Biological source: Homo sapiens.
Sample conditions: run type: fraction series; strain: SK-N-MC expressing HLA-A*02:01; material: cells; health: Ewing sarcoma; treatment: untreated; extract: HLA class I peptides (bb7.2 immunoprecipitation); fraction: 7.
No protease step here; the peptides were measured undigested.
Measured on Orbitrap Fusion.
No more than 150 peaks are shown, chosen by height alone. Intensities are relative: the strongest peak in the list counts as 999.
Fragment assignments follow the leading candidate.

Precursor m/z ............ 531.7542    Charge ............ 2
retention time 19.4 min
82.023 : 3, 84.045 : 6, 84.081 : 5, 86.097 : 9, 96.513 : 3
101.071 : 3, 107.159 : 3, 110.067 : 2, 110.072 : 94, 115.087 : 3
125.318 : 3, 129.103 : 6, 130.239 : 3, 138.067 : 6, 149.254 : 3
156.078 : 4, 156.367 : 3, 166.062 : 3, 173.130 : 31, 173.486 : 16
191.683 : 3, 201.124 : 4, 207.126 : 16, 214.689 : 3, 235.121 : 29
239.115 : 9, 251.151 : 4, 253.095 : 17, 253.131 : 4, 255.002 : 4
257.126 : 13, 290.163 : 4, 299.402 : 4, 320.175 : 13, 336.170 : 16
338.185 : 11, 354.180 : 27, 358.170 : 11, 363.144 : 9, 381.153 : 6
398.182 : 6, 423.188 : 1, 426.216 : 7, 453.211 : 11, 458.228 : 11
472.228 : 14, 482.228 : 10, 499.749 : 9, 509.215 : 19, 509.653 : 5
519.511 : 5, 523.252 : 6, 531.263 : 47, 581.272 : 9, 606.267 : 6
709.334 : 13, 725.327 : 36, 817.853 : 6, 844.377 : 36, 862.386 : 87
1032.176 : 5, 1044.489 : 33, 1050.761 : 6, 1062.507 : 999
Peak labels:
ion	m/z
y2 +HT	257.13
y3 +P	354.18
y6 +DQQ	725.33
y7 +H	862.39
b2 +SL	201.12
b3 +H	338.19
b4 +D	453.21
b5 +Q	581.27
b6 +Q	709.33
b8++ +PH	472.23
y2-H2O	239.12
y3-H2O	336.17
y7-H2O	844.38
y7-NH3++	423.19
b3-H2O	320.18
a2	173.13
p	1062.51
int HDQ	381.15
int HDQQ	509.22
Q-NH3 immonium	84.05
L/I immonium	86.10
Q immonium	101.07
H immonium	110.07
Sequence: SLHDQQPHT - 99%
Formula: C44H67N15O16
Error: +4.5 ppm
Cleavages seen: 7 of 8
From protein: Tumor necrosis factor receptor superfamily member 16 (NGFR, P08138)
Location: 313-321
Neutral mass: 1061.494 Da